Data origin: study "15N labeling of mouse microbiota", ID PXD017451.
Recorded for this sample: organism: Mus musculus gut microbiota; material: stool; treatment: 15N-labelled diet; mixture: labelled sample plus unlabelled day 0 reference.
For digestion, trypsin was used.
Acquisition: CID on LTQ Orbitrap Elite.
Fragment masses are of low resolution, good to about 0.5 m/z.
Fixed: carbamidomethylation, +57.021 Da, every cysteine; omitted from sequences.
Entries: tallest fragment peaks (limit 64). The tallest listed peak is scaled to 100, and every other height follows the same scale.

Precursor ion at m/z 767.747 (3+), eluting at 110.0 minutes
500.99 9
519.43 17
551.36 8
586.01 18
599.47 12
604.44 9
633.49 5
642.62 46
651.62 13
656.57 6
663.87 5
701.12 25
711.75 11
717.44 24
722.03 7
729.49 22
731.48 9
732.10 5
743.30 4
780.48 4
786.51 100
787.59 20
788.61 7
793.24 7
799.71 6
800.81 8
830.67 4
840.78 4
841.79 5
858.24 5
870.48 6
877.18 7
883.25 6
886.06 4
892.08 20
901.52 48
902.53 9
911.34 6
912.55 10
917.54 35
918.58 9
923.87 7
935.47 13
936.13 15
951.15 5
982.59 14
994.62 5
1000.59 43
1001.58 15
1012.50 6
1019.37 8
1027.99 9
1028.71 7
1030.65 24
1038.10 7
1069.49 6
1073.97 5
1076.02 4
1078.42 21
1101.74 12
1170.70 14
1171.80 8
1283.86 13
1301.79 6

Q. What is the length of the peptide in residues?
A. It has 22 residues.

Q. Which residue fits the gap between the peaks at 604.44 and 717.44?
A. The match is leucine or isoleucine (L/I): gap 113.00, residue mass 113.08.

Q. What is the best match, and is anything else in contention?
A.
#1 VFEEVIAEIASIVDGPISGEVK (99%)

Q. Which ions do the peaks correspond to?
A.
mz,ion
500.99,y10++
519.43,y5
586.01,b11-H2O++
604.44,b5
642.62,b12-H2O++
651.62,b12++
701.12,b13++
717.44,b6
729.49,y7
786.51,y8
787.59,y8 iso1
793.24,y16++
892.08,b17++
901.52,y9
902.53,y9 iso1
917.54,b8
918.58,b8 iso1
935.47,b18++
982.59,y10-H2O
1000.59,y10
1001.58,y10 iso1
1027.99,y20++
1030.65,b9
1078.42,b21++
1101.74,b10 or y21++
1170.70,b11-H2O
1171.80,b11-H2O iso1
1301.79,b12